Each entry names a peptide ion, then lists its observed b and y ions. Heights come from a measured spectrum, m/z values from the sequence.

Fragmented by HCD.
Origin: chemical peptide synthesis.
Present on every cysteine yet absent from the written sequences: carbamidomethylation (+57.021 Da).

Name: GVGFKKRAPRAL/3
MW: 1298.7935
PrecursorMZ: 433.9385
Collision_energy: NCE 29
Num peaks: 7
157.097 7 b2
214.119 1 b3
406.267 3 y7^2
470.314 7 y8^2
527.330 1 y5
543.848 6 y9^2
572.359 100 y10^2

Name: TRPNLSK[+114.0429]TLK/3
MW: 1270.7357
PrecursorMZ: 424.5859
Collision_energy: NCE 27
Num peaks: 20
147.113 20 y1
235.130 3 b4^2
258.156 15 b2
260.197 9 y2
291.672 7 b5^2
335.188 6 b6^2
345.711 6 y5^2
361.245 23 y3
402.253 3 y6^2
456.257 1 b7^2
469.252 100 b4
506.780 2 b8^2
507.801 5 y8^2
582.336 39 b5
585.851 4 y9^2
603.382 46 y4
669.368 9 b6
690.414 62 y5
803.499 4 y6
917.541 2 y7

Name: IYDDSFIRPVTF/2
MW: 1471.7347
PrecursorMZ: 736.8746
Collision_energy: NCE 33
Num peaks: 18
166.086 13 y1
267.134 25 y2
277.155 22 b2
392.182 10 b3
463.255 13 y4
507.209 4 b4
594.241 2 b5
619.356 49 y5
732.440 41 y6
741.309 3 b6
879.509 34 y7
966.541 57 y8
1010.494 15 b8
1081.568 43 y9
1196.595 100 y10
1206.615 8 b10
1307.663 2 b11
1359.658 25 y11

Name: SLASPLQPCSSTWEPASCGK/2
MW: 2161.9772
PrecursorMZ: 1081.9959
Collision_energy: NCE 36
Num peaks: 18
147.113 3 y1
201.123 24 b2
204.134 8 y2
272.160 13 b3
359.193 6 b4
364.165 16 y3
451.197 25 y4
456.245 3 b5
522.234 8 y5
569.329 3 b6
619.287 100 y6
748.329 11 y7
934.409 6 y8
1035.456 2 y9
1122.488 3 y10
1209.521 4 y11
1369.551 2 y12
1466.604 16 y13

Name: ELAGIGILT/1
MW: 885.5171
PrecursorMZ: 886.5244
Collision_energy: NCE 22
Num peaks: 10
233.150 2 y2
371.193 10 b4
403.255 3 y4
484.277 35 b5
516.339 6 y5
541.298 37 b6
573.361 15 y6
644.398 13 y7
654.382 100 b7
767.466 59 b8

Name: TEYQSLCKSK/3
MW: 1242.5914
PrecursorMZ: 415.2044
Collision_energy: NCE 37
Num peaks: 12
147.113 29 y1
231.098 75 b2
234.145 67 y2
261.639 4 y4^2
318.181 8 y5^2
361.697 4 y6^2
362.240 58 y3
507.258 8 y8^2
522.270 100 y4
635.354 25 y5
722.387 79 y6
850.445 8 y7

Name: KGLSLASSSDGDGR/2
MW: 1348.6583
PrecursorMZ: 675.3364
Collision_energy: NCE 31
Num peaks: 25
175.119 10 y1
186.124 7 b2
232.140 100 y2
299.208 20 b3
347.167 1 y3
386.240 12 b4
404.189 47 y4
499.324 23 b5
519.216 4 y5
570.361 19 b6
582.778 1 y12^2
606.248 11 y6
657.393 6 b7
693.280 21 y7
744.425 2 b8
780.312 63 y8
831.457 2 b9
851.349 87 y9
946.484 20 b10
964.433 35 y10
1051.465 50 y11
1118.532 36 b12
1164.549 13 y12
1175.554 2 b13
1221.571 44 y13

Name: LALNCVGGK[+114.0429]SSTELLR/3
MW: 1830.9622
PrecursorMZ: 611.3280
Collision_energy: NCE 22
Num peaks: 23
175.119 3 y1
185.128 28 b2
288.203 2 y2
298.213 4 b3
401.287 2 y3
412.255 3 b4
514.271 5 b9^2
524.293 4 y8^2
530.330 6 y4
552.804 6 y9^2
572.286 3 b5
581.315 24 y10^2
601.303 3 b11^2
630.849 8 y11^2
631.377 12 y5
671.354 7 b6
710.864 18 y12^2
718.409 13 y6
767.886 43 y13^2
805.441 17 y7
824.428 100 y14^2
859.946 43 y15^2
1161.622 4 y10

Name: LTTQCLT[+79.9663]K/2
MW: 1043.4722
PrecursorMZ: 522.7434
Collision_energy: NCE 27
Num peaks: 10
147.113 26 y1
215.139 63 b2
415.678 18 y6^2
441.211 6 y3
466.201 8 y7^2
601.242 13 y4
717.360 6 b6
729.300 5 y5
830.348 100 y6
931.395 42 y7

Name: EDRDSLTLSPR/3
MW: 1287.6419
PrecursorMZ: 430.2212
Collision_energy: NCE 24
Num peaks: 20
136.589 1 y2^2
175.119 8 y1
180.106 2 y3^2
236.648 6 y4^2
272.172 23 y2
287.171 9 y5^2
302.122 2 b5^2
358.664 3 b6^2
359.204 100 y3
401.178 2 b3
409.188 12 b7^2
472.288 99 y4
516.205 3 b4
522.793 2 y9^2
573.336 95 y5
580.307 3 y10^2
603.237 43 b5
716.321 47 b6
817.369 23 b7
930.453 2 b8

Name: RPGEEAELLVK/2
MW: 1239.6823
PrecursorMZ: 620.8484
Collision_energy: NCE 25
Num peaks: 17
147.113 54 y1
246.181 36 y2
254.161 13 b2
359.265 7 y3
385.177 4 b7^2
441.719 31 b8^2
472.349 19 y4
498.261 35 b9^2
547.796 19 b10^2
672.429 3 y6
769.348 35 b7
801.472 4 y7
882.432 54 b8
987.536 11 y9
995.516 100 b9
1084.589 15 y10
1094.584 78 b10

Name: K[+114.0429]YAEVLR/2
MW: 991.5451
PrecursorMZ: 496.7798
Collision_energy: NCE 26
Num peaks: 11
175.119 9 y1
288.203 12 y2
387.271 10 y3
406.208 13 b2
477.246 11 b3
516.314 23 y4
587.351 100 y5
606.288 3 b4
705.357 5 b5
750.414 51 y6
818.441 4 b6

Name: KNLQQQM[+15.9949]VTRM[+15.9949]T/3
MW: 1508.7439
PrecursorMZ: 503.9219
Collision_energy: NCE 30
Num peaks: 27
120.066 6 y1
212.105 2 y3^2
242.648 8 b4^2
243.145 9 b2
262.628 3 y4^2
267.101 5 y2
306.677 23 b5^2
312.163 4 y5^2
356.229 20 b3
370.706 18 b6^2
385.680 6 y6^2
423.202 26 y3
444.224 23 b7^2
449.710 4 y7^2
484.288 33 b4
513.739 3 y8^2
524.250 100 y4
612.346 28 b5
622.332 4 b10^2
623.318 88 y5
634.310 3 y10^2
695.850 2 b11^2
740.405 21 b6
770.354 36 y6
887.440 8 b7
898.412 7 y7
1026.471 2 y8